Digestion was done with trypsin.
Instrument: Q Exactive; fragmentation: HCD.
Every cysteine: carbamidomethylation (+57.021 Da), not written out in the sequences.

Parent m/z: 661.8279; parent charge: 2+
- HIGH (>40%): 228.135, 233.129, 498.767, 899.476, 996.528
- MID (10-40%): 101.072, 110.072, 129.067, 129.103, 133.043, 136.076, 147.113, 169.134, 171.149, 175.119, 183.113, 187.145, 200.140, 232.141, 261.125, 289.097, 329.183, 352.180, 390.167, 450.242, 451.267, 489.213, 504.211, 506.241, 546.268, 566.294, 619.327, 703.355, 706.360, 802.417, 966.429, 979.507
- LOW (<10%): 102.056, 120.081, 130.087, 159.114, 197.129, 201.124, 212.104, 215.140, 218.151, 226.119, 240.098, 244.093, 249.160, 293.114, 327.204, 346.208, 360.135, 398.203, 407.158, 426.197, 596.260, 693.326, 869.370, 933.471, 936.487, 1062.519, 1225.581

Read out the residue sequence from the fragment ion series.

With m/z 661.8279 and charge 2+, the precursor has a neutral mass of 1321.641 Da.

For the y series, read from the C-terminus and start from water plus a proton (19.018):
y1 147.113: +128.095 = K
y2 218.151: +71.038 = A
y3 346.208: +128.057 = Q
y4 506.241: +160.033 = C(+57.02)
y5 619.327: +113.086 = L/I
y6 706.360: +87.033 = S
y8 933.471: +227.111 = a gap consistent with L/I + N, or Q + V
y9 1062.519: +129.048 = E
y10 1225.581: +163.062 = Y
Whole peptide (MH+) minus the last y ion: 97.07 = P

b-ion series, N-terminus onward, starting at 1.007 (a proton):
b2 261.125: +260.118 = a gap consistent with L/I + M(+15.99), or P + Y
b3 390.167: +129.042 = E
b4 504.211: +114.044 = N

Across the two ladders, b 504.211 to the complement of y 706.360: 113.08 = L/I

Matched to PYENISLCQAK, 1321.634 Da calc. The steps do not tell L from I, so the letters chosen there are not shown by the ladders.

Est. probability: 99%
Assigned peaks:
| m/z | ion |
|---|---|
| 147.113 | y1 |
| 218.151 | y2 |
| 346.208 | y3 |
| 506.241 | y4 |
| 619.327 | y5 |
| 706.360 | y6 |
| 933.471 | y8 |
| 1062.519 | y9 |
| 1225.581 | y10 |
| 261.125 | b2 |
| 390.167 | b3 |
| 504.211 | b4 |
| 129.103 | y1-H2O |
| 130.087 | y1-NH3 |
| 200.140 | y2-H2O |
| 201.124 | y2-NH3 |
| 329.183 | y3-NH3 |
| 489.213 | y4-NH3 |
| 802.417 | y7-NH3 |
| 233.129 | a2 |
| 360.135 | int. CQA |
| 407.158 | int. YEN |
| 101.072 | immonium Q |
| 102.056 | immonium E |
| 133.043 | immonium C(cam) |
| 136.076 | immonium Y |